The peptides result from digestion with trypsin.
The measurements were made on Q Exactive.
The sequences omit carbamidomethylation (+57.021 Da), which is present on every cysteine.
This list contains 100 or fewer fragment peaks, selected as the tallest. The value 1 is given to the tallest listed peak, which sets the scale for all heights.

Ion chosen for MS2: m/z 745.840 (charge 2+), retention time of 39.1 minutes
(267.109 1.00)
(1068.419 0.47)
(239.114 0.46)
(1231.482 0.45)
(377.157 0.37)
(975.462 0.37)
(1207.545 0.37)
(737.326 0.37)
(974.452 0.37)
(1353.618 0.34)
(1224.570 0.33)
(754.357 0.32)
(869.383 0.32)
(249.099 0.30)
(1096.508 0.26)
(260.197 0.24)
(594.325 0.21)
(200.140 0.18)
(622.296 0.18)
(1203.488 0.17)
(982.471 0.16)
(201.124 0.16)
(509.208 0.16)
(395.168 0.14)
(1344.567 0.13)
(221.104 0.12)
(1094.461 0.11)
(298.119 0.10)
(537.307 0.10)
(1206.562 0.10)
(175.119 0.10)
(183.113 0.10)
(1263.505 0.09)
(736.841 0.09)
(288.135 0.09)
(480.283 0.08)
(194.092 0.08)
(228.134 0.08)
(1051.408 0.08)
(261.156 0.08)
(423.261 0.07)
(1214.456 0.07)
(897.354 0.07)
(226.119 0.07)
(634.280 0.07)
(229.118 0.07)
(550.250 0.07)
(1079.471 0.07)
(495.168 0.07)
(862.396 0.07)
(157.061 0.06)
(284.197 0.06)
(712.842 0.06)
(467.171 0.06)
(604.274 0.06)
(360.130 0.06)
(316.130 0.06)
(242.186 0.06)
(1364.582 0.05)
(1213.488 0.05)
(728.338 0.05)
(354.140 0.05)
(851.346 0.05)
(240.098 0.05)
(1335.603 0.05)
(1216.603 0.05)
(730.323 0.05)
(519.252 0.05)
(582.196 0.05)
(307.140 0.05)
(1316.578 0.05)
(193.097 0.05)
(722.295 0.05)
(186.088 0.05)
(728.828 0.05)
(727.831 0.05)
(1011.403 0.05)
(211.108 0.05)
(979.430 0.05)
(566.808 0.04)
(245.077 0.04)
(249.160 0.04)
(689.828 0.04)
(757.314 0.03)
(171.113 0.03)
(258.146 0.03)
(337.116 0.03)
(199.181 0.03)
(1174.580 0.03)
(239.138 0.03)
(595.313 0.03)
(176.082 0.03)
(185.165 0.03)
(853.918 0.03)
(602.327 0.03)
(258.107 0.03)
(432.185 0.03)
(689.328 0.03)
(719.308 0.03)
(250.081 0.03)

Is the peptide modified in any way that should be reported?
No reportable modification.

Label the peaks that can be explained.
ion	m/z
y2	260.197
y3	423.261
y4	480.283
y5	537.307
y6	594.325
y7	754.357
y8	869.383
y9	982.471
y10	1096.508
y11	1224.570
y12	1353.618
b2	267.109
b3	395.168
b4	509.208
b5	622.296
b6	737.326
b7	897.354
b9	1011.403
b10	1068.419
b11	1231.482
b12	1344.567
y2-H2O	242.186
y11-H2O	1206.562
y11-NH3	1207.545
y12-H2O	1335.603
b2-H2O	249.099
b3-H2O	377.157
b6-H2O	719.308
b11-NH3	1214.456
a2	239.114
a11	1203.488
a12	1316.578
precursor-H2O++	736.841
internal NL-CO	200.140
internal LD-CO	201.124
internal NL	228.134
internal LD	229.118
internal EQ-H2O	240.098
internal EQ	258.107

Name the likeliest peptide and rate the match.
HEQNLDCGGGYIK
Probability correct: 99%

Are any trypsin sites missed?
None.

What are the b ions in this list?
b2, b3, b4, b5, b6, b7, b9, b10, b11 and b12.

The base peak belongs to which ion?
The signal at m/z 267.109 corresponds to b2, namely the first 2 residues (HE), charge 1+.